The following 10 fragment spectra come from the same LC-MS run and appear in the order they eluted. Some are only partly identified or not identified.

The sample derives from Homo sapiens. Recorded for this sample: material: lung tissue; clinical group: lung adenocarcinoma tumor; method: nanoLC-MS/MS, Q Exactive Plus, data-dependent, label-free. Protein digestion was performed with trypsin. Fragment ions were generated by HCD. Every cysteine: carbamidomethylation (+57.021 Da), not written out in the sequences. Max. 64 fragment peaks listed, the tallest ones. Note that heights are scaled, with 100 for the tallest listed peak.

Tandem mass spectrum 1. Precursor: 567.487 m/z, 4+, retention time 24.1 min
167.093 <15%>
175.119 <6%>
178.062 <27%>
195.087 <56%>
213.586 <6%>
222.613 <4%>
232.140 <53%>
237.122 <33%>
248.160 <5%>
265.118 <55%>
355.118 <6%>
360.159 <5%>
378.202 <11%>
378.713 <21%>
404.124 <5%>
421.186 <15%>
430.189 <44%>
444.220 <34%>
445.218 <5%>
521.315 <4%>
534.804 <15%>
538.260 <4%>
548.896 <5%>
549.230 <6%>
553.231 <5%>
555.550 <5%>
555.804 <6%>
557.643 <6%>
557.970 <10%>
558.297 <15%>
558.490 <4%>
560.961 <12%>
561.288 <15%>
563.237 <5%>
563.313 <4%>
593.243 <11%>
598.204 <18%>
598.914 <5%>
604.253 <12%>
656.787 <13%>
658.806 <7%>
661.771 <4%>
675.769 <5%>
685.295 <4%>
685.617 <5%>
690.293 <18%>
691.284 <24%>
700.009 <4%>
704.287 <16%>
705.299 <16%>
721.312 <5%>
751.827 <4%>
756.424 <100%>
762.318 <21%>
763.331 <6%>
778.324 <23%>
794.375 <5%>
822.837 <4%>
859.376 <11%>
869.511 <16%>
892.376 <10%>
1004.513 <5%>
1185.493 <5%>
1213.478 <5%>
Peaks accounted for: b2 at 195.087 | y2 at 232.140 | y8++ at 430.189 | y4 at 444.220 | b3++ at 178.062 | y17+++ at 691.284 | y13++ at 778.324 | y7 at 762.318 | b5 at 598.204 | y6 at 705.299 | b11++ at 704.287 | a2 at 167.093 | y8-H2O++ at 421.186 | y11++ at 656.787 | y5 at 604.253 | y8 at 859.376 | y15++ at 892.376 | y1 at 175.119 | b3 at 355.118 | y12++ at 721.312 | internal-CQD at 404.124 | y4++ at 222.613 | b14-H2O++ at 822.837
Proposed peptide: GHCQDINECRHPGTCPDGR via the M+1 peak [90%]
Mods: only the fixed ones
Molecular formula: C87H136N34O32S3
Cleavages seen: 14 of 18
Species: Homo sapiens

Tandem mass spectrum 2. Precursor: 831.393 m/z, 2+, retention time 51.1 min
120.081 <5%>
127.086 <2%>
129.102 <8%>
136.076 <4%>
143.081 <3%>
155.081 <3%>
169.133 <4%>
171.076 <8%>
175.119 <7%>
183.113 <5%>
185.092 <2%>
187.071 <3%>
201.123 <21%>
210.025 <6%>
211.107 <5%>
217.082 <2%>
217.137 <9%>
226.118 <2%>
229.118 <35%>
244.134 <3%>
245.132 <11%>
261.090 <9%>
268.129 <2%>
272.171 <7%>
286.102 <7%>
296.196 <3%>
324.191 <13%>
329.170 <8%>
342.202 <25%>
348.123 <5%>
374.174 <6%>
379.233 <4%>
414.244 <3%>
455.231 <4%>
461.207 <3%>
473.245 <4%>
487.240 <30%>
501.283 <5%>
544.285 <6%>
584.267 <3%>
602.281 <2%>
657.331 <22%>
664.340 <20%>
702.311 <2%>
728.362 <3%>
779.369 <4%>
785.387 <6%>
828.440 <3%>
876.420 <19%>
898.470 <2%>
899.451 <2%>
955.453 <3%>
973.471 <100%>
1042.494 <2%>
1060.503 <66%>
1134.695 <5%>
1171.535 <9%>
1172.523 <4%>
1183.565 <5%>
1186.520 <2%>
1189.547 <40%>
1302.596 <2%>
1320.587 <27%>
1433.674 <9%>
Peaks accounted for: y9 at 973.471 | y10 at 1060.503 | y11 at 1189.547 | b2 at 229.118 | y9++ at 487.240 | y12 at 1320.587 | b3 at 342.202 | a2 at 201.123 | y6 at 664.340 | y8 at 876.420 | b3-H2O at 324.191 | internal-LM at 245.132 | internal-LM-CO at 217.137 | y13 at 1433.674 | y11-H2O at 1171.535 | internal-ME at 261.090 | y2 at 272.171 | y1 at 175.119 | internal-LME at 374.174 | internal-MES at 348.123 | b2-H2O at 211.107 | y7 at 779.369 | b4 at 473.245 | imm Y at 136.076 | b4-H2O at 455.231 | y11-NH3 at 1172.523 | internal-AA at 143.081 | y9-H2O at 955.453 | y4 at 414.244 | internal-LMES at 461.207 | internal-SP at 185.092 | y10-H2O at 1042.494 | b5 at 602.281 | internal-ES at 217.082
Proposed peptide: EVLMESPPDYSAAPR [99%]
Mods: none
Molecular formula: C72H112N18O25S
Cleavages seen: 11 of 14
Species: Homo sapiens

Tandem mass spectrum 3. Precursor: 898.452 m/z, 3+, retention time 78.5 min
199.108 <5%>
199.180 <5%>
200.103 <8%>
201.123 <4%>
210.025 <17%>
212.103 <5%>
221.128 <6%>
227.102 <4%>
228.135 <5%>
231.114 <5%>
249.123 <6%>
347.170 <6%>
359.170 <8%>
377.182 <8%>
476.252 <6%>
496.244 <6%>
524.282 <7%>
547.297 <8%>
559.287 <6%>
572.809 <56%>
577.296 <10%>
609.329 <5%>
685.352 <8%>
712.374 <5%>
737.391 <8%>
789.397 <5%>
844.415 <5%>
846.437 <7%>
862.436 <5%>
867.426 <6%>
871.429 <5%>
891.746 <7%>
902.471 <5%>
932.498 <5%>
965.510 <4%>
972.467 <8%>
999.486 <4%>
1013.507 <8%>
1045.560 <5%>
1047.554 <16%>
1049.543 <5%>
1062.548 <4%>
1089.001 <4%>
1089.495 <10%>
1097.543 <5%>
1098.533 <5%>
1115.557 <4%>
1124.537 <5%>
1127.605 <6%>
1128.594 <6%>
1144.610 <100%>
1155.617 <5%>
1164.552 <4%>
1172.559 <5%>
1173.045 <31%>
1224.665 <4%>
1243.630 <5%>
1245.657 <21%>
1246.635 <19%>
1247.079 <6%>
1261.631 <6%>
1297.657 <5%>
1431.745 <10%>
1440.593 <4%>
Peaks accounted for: y10 at 1144.610 | y10++ at 572.809 | y11 at 1245.657 | y9 at 1047.554 | y12 at 1431.745 | b5 at 577.296 | b3-H2O at 359.170 | b3 at 377.182 | y6 at 737.391 | internal-AQ at 200.103 | y9++ at 524.282 | b2 at 249.123 | b4 at 476.252 | y4 at 496.244 | b5-H2O at 559.287 | b12 at 1261.631 | a2 at 221.128 | internal-QV at 228.135 | y19-H2O++ at 1049.543 | internal-TP at 199.108 | b12-H2O at 1243.630 | y8-H2O at 932.498 | b8 at 862.436 | internal-PN at 212.103 | y5 at 609.329 | b8-H2O at 844.415 | b2-H2O at 231.114 | b11-H2O at 1115.557 | b10 at 1062.548 | internal-VT at 201.123
Proposed peptide: FTQVTPTSLSAQWTPPNVQLTGYR via the M+1 peak [70%]; FTQVTPTSLSAQ(deam)WTPPNVQLTGYR [20%]
Deamidation and a 13C precursor both add about 1 Da.
Species: Homo sapiens

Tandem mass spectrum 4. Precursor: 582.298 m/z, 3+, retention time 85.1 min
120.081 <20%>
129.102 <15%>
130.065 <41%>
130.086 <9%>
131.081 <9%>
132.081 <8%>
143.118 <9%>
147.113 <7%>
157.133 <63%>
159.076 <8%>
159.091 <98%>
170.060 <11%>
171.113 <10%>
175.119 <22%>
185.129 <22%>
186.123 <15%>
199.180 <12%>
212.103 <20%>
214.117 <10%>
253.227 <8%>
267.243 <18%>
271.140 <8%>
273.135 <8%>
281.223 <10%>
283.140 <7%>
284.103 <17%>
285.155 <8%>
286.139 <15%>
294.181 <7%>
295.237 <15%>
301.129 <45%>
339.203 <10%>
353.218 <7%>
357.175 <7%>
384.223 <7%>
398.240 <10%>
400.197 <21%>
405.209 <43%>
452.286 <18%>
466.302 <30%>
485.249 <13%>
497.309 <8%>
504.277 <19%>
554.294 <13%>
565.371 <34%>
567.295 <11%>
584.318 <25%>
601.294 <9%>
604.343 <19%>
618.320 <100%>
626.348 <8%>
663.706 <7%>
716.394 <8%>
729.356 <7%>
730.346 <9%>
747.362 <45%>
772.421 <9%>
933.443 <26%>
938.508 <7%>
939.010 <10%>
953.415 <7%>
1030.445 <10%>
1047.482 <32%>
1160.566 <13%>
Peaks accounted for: y5 at 618.320 | imm W at 159.091 | a2 at 157.133 | internal-WN at 301.129 | y6 at 747.362 | y3 at 405.209 | y8 at 1047.482 | y7 at 933.443 | b5 at 584.318 | y1 at 175.119 | b2 at 185.129 | internal-WNV at 400.197 | y4 at 504.277 | internal-NV-CO at 186.123 | b4 at 485.249 | y9 at 1160.566 | b5-NH3 at 567.295 | internal-NV at 214.117 | y5-NH3 at 601.294 | internal-WN-CO at 273.135 | y6-H2O at 729.356
Proposed peptide: AIWNVINWENVTER via the M+1 peak [90%]
Mods: none
Molecular formula: C79H118N22O23
Cleavages seen: 10 of 13
Species: Homo sapiens

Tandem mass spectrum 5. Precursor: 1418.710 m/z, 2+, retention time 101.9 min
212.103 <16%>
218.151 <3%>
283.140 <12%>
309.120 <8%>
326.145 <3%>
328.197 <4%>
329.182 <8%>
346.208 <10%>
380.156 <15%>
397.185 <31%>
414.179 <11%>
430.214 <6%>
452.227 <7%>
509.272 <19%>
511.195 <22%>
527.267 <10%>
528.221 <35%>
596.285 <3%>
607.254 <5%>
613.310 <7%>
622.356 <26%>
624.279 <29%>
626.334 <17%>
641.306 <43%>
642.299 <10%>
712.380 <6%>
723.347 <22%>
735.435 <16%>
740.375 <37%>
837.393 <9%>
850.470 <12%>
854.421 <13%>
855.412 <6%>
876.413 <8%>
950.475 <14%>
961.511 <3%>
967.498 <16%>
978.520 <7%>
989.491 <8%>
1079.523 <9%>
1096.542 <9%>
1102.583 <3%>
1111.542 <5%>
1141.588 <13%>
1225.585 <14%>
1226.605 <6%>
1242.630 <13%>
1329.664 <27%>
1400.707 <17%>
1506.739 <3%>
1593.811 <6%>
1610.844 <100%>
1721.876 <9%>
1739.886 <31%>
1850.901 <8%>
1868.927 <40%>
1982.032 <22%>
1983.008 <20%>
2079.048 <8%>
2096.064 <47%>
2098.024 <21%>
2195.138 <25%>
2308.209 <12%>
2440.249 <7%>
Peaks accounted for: y14 at 1610.844 | y18 at 2096.064 | b6 at 641.306 | y16 at 1868.927 | b7 at 740.375 | b5 at 528.221 | y15 at 1739.886 | b4 at 397.185 | b6-NH3 at 624.279 | y11 at 1329.664 | y5 at 622.356 | y19 at 2195.138 | b7-NH3 at 723.347 | y17 at 1982.032 | b5-NH3 at 511.195 | y4 at 509.272 | y12 at 1400.707 | internal-PNAMLV at 626.334 | b2 at 212.103 | b9 at 967.498 | y6 at 735.435 | b4-NH3 at 380.156 | b9-NH3 at 950.475 | b11 at 1225.585 | y9 at 1141.588 | y10 at 1242.630 | b8 at 854.421 | internal-PNA at 283.140 | y7 at 850.470 | y20 at 2308.209 | internal-PNAM at 414.179 | internal-PNAML at 527.267 | y3 at 346.208 | b8-NH3 at 837.393 | b10 at 1096.542 | b10-NH3 at 1079.523 | y15-H2O at 1721.876 | y18-NH3 at 2079.048 | y16-H2O at 1850.901 | b3-NH3 at 309.120 | y3-NH3 at 329.182 | y8 at 978.520 | a6 at 613.310 | a7 at 712.380 | b15 at 1593.811 | internal-NAML at 430.214 | y3-H2O at 328.197 | y2 at 218.151 | b3 at 326.145 | b14 at 1506.739 | y8-NH3 at 961.511
Proposed peptide: NPNAMLVNLEEPLASTYQDILYQAK via the M+1 peak [90%]
Mods: none
Molecular formula: C126H199N31O41S
Cleavages seen: 21 of 24
Species: Homo sapiens

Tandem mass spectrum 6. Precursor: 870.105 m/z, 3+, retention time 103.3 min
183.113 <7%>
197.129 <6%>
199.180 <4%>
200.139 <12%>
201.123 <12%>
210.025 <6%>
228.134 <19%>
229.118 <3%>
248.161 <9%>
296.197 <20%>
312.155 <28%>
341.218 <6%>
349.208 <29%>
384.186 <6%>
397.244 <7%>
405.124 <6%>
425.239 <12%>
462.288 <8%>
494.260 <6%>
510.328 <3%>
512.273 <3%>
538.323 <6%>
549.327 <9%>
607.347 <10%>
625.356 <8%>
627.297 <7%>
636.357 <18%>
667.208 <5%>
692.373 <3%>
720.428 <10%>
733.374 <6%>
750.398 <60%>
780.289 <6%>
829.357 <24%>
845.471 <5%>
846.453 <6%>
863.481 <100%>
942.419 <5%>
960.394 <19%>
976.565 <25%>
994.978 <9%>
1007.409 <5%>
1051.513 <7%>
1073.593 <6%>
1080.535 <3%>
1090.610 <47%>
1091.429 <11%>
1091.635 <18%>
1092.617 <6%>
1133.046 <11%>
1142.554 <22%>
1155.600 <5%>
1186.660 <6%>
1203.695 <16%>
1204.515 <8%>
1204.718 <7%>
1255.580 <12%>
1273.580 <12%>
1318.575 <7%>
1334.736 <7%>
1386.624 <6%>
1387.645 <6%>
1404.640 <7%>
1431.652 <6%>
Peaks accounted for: y8 at 863.481 | y7 at 750.398 | y10 at 1090.610 | y3 at 349.208 | internal-PVD at 312.155 | y9 at 976.565 | b11 at 1142.554 | b3-H2O at 296.197 | internal-LN at 228.134 | y6 at 636.357 | y11 at 1203.695 | internal-IPVD at 425.239 | b2 at 201.123 | b12-H2O at 1255.580 | internal-LN-CO at 200.139 | b7-H2O at 720.428 | b6-H2O at 607.347 | y5 at 549.327 | y2 at 248.161 | y4 at 462.288 | b6 at 625.356 | internal-PVDISD at 627.297 | y12 at 1334.736 | b13 at 1404.640 | b2-H2O at 183.113 | internal-SIPV at 397.244 | y10-NH3 at 1073.593 | y8-NH3 at 846.453 | y11-NH3 at 1186.660 | b13-H2O at 1386.624 | internal-PV at 197.129 | internal-SDSD at 405.124 | y7-NH3 at 733.374 | internal-LNI at 341.218 | y8-H2O at 845.471 | internal-PVDIS at 512.273 | internal-DI at 229.118 | b5 at 510.328
Proposed peptide: ISIPVDISDSDMMLNIINSSITTK via the M+1 peak [90%]
Mods: none
Molecular formula: C111H191N27O40S2
Cleavages seen: 15 of 23
Species: Homo sapiens

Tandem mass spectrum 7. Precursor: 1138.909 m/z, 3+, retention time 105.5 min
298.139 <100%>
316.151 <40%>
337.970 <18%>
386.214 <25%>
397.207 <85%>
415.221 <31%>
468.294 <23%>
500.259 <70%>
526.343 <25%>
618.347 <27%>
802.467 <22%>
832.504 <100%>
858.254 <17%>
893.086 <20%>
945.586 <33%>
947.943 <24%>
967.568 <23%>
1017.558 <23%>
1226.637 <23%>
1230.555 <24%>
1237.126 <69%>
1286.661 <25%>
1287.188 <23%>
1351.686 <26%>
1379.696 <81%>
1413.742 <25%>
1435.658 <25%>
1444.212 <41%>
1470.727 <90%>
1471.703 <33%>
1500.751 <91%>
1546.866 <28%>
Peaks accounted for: b3-H2O at 298.139 | y27++ at 1500.751 | b4-H2O at 397.207 | y25++ at 1379.696 | y4 at 500.259 | y22++ at 1237.126 | y26++ at 1444.212 | b3 at 316.151 | b4 at 415.221 | y3 at 386.214 | y23++ at 1286.661 | y8 at 967.568
Proposed peptide: DVTVIEGEVATISCQVN(deam)KSDDSVIQLLNPNR [55%]; DVTVIEGEVATISCQ(deam)VNKSDDSVIQLLNPNR [30%]
The fragments leave the site open.
Species: Homo sapiens

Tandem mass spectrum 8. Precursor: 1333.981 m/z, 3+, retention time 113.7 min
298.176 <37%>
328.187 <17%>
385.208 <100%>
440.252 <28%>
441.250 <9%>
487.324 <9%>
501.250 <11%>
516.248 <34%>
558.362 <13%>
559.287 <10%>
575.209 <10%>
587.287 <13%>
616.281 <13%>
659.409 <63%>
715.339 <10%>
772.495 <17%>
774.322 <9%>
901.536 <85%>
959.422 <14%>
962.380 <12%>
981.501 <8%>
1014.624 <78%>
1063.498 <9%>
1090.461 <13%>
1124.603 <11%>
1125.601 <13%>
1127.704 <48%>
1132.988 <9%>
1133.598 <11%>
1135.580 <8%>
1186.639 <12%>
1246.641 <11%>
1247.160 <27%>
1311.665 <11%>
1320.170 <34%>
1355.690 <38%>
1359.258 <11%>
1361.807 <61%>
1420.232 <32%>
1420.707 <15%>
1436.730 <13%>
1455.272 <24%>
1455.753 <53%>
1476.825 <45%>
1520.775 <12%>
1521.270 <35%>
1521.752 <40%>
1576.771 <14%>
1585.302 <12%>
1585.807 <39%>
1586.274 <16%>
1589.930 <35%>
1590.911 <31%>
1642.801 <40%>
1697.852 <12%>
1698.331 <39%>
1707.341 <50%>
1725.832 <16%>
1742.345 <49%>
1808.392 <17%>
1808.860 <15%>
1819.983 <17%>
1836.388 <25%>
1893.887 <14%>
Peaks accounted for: b4 at 385.208 | y8 at 901.536 | y9 at 1014.624 | y6 at 659.409 | y12 at 1361.807 | y30++ at 1742.345 | y10 at 1127.704 | y13 at 1476.825 | y28++ at 1642.801 | y29-NH3++ at 1698.331 | y27++ 13C at 1585.807 | y23++ at 1355.690 | y26++ 13C at 1521.270 | y14 at 1589.930 | b5 at 516.248 | y22++ at 1320.170 | y32++ at 1836.388 | y25++ at 1455.272 | y7 at 772.495 | b3 at 328.187 | y16 at 1819.983 | y27-NH3++ at 1576.771 | b9 at 959.422 | y5 at 558.362 | b6 at 587.287 | b10 at 1090.461 | y29-H2O++ at 1697.852 | y26++ at 1520.775 | y27++ at 1585.302 | y21++ at 1246.641 | y19++ at 1124.603 | y22-NH3++ at 1311.665 | a6 at 559.287 | b7 at 715.339 | y4 at 487.324
Proposed peptide: DVLGMAQDEMAQAFEDWNKTELDSFLIEITANILK via the M+1 peak [90%]
Mods: none
Molecular formula: C177H276N42O59S2
Cleavages seen: 23 of 34
Species: Homo sapiens

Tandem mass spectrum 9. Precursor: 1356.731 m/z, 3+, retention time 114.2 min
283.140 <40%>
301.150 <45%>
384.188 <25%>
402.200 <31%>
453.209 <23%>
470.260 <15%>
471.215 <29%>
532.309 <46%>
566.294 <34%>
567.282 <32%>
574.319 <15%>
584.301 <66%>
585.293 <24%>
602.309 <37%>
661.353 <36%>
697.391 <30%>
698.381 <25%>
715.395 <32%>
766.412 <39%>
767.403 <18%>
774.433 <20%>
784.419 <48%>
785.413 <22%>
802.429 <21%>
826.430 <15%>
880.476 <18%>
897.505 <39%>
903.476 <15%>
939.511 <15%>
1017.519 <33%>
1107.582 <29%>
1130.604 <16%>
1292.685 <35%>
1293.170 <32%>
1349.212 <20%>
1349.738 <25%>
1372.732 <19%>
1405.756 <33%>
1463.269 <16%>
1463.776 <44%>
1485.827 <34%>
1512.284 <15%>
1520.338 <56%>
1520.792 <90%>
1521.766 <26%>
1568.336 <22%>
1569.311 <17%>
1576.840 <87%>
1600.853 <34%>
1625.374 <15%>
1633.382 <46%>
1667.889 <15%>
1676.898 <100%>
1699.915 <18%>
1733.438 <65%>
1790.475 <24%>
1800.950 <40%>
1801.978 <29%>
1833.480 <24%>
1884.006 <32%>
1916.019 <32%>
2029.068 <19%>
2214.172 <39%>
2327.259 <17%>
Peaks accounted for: y30++ at 1676.898 | y28++ at 1576.840 | b6-H2O at 584.301 | y31++ at 1733.438 | b8-H2O at 784.419 | y29++ at 1633.382 | y5 at 532.309 | b3 at 301.150 | y26++ 13C at 1463.776 | y16 at 1800.950 | b3-H2O at 283.140 | y20 at 2214.172 | b9-H2O at 897.505 | b6 at 602.309 | y6 at 661.353 | y23++ at 1292.685 | y13 at 1485.827 | y14 at 1600.853 | y25++ at 1405.756 | y9 at 1017.519 | b7 at 715.395 | y17 at 1916.019 | y34++ at 1884.006 | b4 at 402.200 | b7-H2O at 697.391 | b5-H2O at 471.215 | y20++ at 1107.582 | b4-H2O at 384.188 | b7-NH3 at 698.381 | b6-NH3 at 585.293 | y33++ at 1833.480 | b8-NH3 at 785.413 | y28-NH3++ at 1568.336 | b8 at 802.429 | y24++ at 1349.212 | y7 at 774.433 | y12 at 1372.732 | y18 at 2029.068 | y15 at 1699.915 | y21 at 2327.259 | y26++ at 1463.269 | y10 at 1130.604 | y8 at 903.476 | internal-LNEI at 470.260 | a6 at 574.319 | y30-H2O++ at 1667.889
Proposed peptide: NSVTSLLSIINDLLEQLGQLDTVDLNKLNEIEGTLNK via the M+1 peak [90%]
Mods: none
Molecular formula: C176H300N46O63
Cleavages seen: 25 of 36
Species: Homo sapiens

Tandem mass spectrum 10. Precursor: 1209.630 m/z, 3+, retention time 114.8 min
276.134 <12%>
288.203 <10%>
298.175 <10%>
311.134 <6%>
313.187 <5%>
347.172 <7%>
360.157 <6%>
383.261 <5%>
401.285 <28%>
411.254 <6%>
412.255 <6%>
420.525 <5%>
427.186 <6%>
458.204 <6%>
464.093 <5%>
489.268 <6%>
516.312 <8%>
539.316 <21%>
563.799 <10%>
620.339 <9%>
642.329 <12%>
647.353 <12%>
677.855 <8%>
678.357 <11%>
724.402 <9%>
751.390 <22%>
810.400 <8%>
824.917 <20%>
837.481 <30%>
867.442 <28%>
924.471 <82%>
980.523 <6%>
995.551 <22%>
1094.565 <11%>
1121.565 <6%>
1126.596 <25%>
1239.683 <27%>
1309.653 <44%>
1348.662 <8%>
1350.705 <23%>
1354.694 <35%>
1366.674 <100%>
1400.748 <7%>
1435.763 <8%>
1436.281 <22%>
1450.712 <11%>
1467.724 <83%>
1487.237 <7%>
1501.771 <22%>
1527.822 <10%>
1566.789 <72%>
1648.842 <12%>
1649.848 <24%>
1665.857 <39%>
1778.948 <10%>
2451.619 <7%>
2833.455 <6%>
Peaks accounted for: y12 at 1366.674 | y13 at 1467.724 | y14 at 1566.789 | y11 at 1309.653 | y15 at 1665.857 | b14 at 1354.694 | b9 at 837.481 | y3 at 401.285 | y7 at 867.442 | b13 at 1239.683 | b12 at 1126.596 | b16 13C at 1649.848 | b15 at 1501.771 | b11 at 995.551 | b5 at 539.316 | y15-NH3++ at 824.917 | b16 at 1648.842 | internal-FQ at 276.134 | y5 at 647.353 | y9 at 1094.565 | y13-NH3 at 1450.712 | y16 at 1778.948 | b3 at 298.175 | y2 at 288.203 | b8 at 724.402 | y4 at 516.312 | y12-H2O at 1348.662 | internal-FQA at 347.172 | y8 at 980.523 | internal-LLQG at 412.255 | b4 at 411.254 | internal-MLD at 360.157 | internal-QAL at 313.187
Proposed peptide: SPLLQGGALSAMLDFFQALVVTGTNNLGYMDLLR via the M+1 peak [90%]
Mods: none
Molecular formula: C163H261N41O48S2
Cleavages seen: 24 of 33
Species: Homo sapiens